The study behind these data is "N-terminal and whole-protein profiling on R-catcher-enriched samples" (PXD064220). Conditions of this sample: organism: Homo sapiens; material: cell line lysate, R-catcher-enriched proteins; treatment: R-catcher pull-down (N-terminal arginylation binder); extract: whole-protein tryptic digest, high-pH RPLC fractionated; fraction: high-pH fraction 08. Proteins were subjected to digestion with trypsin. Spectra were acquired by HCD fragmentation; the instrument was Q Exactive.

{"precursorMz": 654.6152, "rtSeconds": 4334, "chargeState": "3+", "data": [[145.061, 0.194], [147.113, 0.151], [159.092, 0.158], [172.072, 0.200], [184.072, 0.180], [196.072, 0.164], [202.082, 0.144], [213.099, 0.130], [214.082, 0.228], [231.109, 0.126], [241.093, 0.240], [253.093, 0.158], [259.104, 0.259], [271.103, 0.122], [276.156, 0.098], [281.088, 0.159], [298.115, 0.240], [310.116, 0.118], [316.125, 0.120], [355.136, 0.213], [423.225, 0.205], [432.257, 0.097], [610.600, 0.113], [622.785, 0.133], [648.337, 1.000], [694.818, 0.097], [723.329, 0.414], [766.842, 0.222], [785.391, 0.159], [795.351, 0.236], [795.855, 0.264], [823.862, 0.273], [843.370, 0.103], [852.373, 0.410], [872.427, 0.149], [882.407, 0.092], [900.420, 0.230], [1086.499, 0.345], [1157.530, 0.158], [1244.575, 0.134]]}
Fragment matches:
723.33	y17^2+
766.84	y18^2+
795.35	y19^2+
823.86	y20^2+
852.37	y21^2+
202.08	b3
259.10	b4
316.13	b5
843.37	y21-18^2+
184.07	b3-18
241.09	b4-18
298.12	b5-18
355.14	b6-18
231.11	a4
172.07	internal GGG
795.86	y19^2+ isotope
Possible sequences:
- GGSGGGGSISGGGYGSGGGSGGRYG: 85%
- something unlisted: 15%
Modified residues: none | Chemical formula: C77H116N28O33 | Calculated mass: 1960.8260 Da | Backbone bonds with an ion: 6 of 24 | Precursor neutral mass: 1960.824 Da | Order not fixed by the main ion series: G1-S3, I9-G25